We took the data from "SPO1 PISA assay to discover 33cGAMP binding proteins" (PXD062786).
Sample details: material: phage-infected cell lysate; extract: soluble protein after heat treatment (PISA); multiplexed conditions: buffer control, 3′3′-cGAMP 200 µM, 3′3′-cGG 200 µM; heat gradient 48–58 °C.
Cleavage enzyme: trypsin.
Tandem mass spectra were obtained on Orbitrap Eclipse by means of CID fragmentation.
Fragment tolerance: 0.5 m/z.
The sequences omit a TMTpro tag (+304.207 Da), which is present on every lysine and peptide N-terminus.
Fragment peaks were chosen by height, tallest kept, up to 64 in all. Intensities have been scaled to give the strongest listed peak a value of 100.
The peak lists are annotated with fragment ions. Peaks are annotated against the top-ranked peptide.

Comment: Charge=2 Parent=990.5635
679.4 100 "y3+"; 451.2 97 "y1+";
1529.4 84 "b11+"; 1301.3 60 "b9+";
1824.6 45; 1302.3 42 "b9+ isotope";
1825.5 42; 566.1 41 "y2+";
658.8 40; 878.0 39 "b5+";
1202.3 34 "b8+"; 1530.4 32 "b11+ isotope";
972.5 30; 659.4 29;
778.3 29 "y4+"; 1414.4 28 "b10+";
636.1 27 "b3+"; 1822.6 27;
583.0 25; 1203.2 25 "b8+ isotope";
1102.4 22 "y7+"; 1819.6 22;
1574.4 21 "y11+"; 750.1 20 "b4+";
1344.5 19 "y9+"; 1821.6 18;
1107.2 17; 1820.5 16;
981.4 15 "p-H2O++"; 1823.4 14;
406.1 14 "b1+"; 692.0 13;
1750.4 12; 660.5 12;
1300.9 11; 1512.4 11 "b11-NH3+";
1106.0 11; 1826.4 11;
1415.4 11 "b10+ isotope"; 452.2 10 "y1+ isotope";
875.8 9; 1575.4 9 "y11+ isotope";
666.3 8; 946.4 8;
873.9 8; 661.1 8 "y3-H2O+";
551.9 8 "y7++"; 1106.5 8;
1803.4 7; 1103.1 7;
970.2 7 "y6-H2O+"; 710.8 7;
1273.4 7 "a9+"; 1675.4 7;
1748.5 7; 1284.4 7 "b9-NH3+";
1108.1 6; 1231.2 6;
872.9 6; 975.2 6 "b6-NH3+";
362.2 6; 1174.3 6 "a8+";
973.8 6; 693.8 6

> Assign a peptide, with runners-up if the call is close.
#1 TTENQNPLVLDK | 99%